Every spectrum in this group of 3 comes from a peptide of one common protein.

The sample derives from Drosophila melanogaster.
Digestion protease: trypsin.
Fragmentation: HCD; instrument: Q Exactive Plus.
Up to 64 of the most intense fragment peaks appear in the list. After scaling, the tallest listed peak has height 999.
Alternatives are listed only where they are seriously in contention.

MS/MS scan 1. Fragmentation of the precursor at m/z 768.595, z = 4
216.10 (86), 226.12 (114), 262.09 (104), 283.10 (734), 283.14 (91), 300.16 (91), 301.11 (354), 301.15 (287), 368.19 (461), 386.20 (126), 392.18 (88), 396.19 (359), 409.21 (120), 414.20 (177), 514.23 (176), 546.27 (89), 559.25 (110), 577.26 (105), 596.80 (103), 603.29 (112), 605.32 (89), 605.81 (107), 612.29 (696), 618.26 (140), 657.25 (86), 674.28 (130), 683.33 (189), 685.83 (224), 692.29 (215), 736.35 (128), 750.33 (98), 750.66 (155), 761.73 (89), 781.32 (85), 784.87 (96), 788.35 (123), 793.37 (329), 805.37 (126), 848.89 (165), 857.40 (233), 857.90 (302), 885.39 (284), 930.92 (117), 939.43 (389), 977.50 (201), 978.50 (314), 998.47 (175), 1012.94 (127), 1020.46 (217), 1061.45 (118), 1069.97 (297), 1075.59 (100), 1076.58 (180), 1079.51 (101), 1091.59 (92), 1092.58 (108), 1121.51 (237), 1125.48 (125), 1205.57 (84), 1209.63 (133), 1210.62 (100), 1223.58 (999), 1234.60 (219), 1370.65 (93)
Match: EGNLYDIQNM(ox)YENTFPQISDHHFDK
Est. probability: 0.99
Not ruled out: none
Identified fragments:
m/z 216.10: internal-NT
m/z 226.12: internal-PQ
m/z 262.09: internal-NM(ox)
m/z 283.10: b3-H2O
m/z 301.11: b3
m/z 386.20: a4
m/z 392.18: y3-NH3
m/z 396.19: b4-H2O
m/z 409.21: y3
m/z 414.20: b4
m/z 546.27: y4
m/z 559.25: b5-H2O
m/z 577.26: b5
m/z 603.29: y10-H2O^2
m/z 612.29: y10^2
m/z 674.28: b6-H2O
m/z 683.33: y5
m/z 685.83: y11^2
m/z 692.29: b6
m/z 736.35: y12^2
m/z 784.87: y13-NH3^2
m/z 788.35: b7-NH3
m/z 793.37: y13^2
m/z 805.37: b7
m/z 848.89: y14-H2O^2
m/z 857.90: y14^2
m/z 885.39: y7
m/z 930.92: y15-NH3^2
m/z 939.43: y15^2
m/z 998.47: y8
m/z 1012.94: y16^2
m/z 1061.45: y17-NH3^2
m/z 1069.97: y17^2
m/z 1125.48: y18-NH3^2
m/z 1205.57: y10-H2O
m/z 1223.58: y10
m/z 1370.65: y11

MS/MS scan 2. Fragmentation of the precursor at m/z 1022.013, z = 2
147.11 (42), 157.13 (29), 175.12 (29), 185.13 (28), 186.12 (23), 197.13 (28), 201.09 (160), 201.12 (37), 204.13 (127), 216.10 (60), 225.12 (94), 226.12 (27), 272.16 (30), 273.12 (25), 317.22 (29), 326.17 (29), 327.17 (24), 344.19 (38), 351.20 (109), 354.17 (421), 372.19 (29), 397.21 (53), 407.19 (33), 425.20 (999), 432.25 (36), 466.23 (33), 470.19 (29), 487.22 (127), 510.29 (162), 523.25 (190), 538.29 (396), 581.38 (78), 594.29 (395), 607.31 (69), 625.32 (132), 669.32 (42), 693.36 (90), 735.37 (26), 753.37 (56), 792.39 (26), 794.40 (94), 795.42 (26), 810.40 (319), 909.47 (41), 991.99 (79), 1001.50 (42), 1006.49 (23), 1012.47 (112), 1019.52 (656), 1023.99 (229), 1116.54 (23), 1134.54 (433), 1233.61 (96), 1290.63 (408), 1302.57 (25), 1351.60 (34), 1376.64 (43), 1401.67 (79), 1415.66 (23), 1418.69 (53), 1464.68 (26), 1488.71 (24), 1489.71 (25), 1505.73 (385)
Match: (pyro)-QLEAISQGVDPQTVAGDFGK
Est. probability: 0.99
Not ruled out: none
Identified fragments:
m/z 147.11: y1
m/z 157.13: internal-AI-CO
m/z 185.13: internal-AI
m/z 186.12: y2-H2O
m/z 197.13: a2
m/z 201.09: internal-EA
m/z 201.12: internal-IS
m/z 204.13: y2
m/z 216.10: internal-SQ
m/z 225.12: b2
m/z 226.12: internal-PQ
m/z 272.16: internal-AIS
m/z 273.12: internal-SQG
m/z 326.17: a3
m/z 327.17: internal-PQT
m/z 351.20: y3
m/z 354.17: b3
m/z 372.19: internal-SQGV
m/z 397.21: a4
m/z 407.19: b4-H2O
m/z 425.20: b4
m/z 466.23: y4
m/z 510.29: a5
m/z 523.25: y5
m/z 538.29: b5
m/z 594.29: y6
m/z 607.31: b6-H2O
m/z 625.32: b6
m/z 693.36: y7
m/z 735.37: b7-H2O
m/z 792.39: b8-H2O
m/z 794.40: y8
m/z 810.40: b8
m/z 909.47: b9
m/z 1001.50: y10-H2O
m/z 1006.49: b10-H2O
m/z 1019.52: y10
m/z 1116.54: y11-H2O
m/z 1134.54: y11
m/z 1233.61: y12
m/z 1290.63: y13
m/z 1401.67: y14-NH3
m/z 1418.69: y14
m/z 1505.73: y15

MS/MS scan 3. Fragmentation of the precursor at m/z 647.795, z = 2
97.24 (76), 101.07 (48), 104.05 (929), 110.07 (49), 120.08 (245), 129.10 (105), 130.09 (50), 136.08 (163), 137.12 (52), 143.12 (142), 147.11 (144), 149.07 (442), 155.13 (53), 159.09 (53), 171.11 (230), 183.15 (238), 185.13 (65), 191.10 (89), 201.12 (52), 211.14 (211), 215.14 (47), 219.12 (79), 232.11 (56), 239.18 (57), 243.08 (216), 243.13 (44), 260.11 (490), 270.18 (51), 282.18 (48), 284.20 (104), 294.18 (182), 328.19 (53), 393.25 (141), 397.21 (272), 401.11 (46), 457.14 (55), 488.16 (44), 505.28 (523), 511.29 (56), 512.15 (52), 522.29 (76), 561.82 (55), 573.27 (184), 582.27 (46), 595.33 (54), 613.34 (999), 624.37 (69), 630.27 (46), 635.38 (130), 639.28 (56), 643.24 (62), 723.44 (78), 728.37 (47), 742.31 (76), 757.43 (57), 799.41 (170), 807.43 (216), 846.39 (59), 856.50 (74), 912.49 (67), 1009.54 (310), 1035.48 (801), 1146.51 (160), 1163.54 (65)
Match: MQC(nem)GDLEVFK
Est. probability: 0.99
Not ruled out: none
Identified fragments:
m/z 101.07: imm Q
m/z 104.05: imm M
m/z 120.08: imm F
m/z 129.10: y1-H2O
m/z 130.09: y1-NH3
m/z 147.11: y1
m/z 215.14: internal-LE-CO
m/z 232.11: a2
m/z 243.08: b2-NH3
m/z 243.13: internal-LE
m/z 260.11: b2
m/z 294.18: y2
m/z 393.25: y3
m/z 401.11: internal-C(nem)GD
m/z 488.16: b3
m/z 522.29: y4
m/z 573.27: y9-H2O^2
m/z 582.27: y9^2
m/z 635.38: y5
m/z 639.28: precursor-NH3^2
m/z 807.43: y7
m/z 1035.48: y8
m/z 1146.51: y9-NH3
m/z 1163.54: y9

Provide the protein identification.
Eukaryotic translation initiation factor 3 subunit L (eIF3l, Q9VTU4).

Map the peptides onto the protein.
EGNLYDIQNMYENTFPQISDHHFDK (55-79), QLEAISQGVDPQTVAGDFGK (214-233), MQCGDLEVFK (373-382).

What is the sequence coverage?
10%, that is 55 of 539 residues.